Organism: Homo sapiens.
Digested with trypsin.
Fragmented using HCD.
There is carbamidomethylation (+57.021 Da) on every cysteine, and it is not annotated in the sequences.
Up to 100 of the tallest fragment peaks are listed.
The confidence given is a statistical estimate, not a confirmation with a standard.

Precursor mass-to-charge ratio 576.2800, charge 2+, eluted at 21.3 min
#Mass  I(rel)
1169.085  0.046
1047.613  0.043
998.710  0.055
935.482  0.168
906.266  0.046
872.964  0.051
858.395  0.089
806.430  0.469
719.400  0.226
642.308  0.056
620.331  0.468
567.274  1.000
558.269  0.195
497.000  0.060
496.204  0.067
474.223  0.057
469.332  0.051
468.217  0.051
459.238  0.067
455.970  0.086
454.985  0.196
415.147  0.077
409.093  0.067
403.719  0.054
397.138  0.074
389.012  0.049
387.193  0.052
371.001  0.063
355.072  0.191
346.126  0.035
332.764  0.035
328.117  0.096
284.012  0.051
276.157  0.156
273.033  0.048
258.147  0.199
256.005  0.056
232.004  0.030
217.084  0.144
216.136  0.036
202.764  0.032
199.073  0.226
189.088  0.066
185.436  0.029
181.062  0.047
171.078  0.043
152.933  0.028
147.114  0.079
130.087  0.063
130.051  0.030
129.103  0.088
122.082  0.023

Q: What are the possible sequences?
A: ESESVSKEEK
How sure: 0.99
Not ruled out: -

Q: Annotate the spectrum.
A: p-H2O++ = 567.274; y7 = 806.430; y5 = 620.331; b2-H2O = 199.073; y6 = 719.400; y2-H2O = 258.147; y8 = 935.482; y2 = 276.157; b2 = 217.084; b3-H2O = 328.117; b8-H2O = 858.395; y1-H2O = 129.103; y1 = 147.114; b4-H2O = 415.147; y8-H2O++ = 459.238; a2 = 189.088; y1-NH3 = 130.087; int SKEE = 474.223; y7++ = 403.719; y3-H2O = 387.193; int SK = 216.136; b3 = 346.126

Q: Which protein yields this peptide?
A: Protein ecdysoneless homolog (ECD, O95905), residues 435 to 444.